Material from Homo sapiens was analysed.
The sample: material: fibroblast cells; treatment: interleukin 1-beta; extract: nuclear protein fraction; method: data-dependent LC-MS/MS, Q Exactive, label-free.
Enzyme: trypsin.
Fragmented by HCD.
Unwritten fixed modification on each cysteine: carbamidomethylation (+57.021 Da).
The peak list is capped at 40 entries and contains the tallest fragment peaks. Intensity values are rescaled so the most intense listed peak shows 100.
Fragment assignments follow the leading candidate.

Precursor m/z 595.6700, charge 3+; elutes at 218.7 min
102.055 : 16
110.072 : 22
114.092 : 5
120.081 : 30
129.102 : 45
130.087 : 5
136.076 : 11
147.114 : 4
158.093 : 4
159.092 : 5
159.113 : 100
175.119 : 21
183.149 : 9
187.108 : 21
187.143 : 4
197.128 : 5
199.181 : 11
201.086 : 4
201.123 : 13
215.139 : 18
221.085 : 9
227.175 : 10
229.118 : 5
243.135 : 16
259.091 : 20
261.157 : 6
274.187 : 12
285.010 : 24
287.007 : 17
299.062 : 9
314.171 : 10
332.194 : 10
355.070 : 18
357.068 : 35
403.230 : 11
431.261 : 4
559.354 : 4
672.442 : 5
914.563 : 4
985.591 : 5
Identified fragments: {"147.114": "y1+", "261.157": "y2+", "332.194": "y3+", "431.261": "y4+", "559.354": "y5+", "672.442": "y6+", "914.563": "y8+", "985.591": "y9+", "187.108": "b2+", "129.102": "y1-H2O+", "130.087": "y1-NH3+", "159.113": "a2+", "314.171": "int. LEA", "102.055": "Imm-E"}
Putative peptide: SVEELLEAELLKVANK
Conf.: 99%
Elemental formula: C79H137N19O27
Theoretical neutral mass: 1783.9931 Da
Mass error: -2.8 ppm
Matched intensity: 41%
Cleavages seen: 9 of 15
Neutral mass: 1783.988 Da
Stretches of unproven order: S1-V2, E3-E7, E9-L10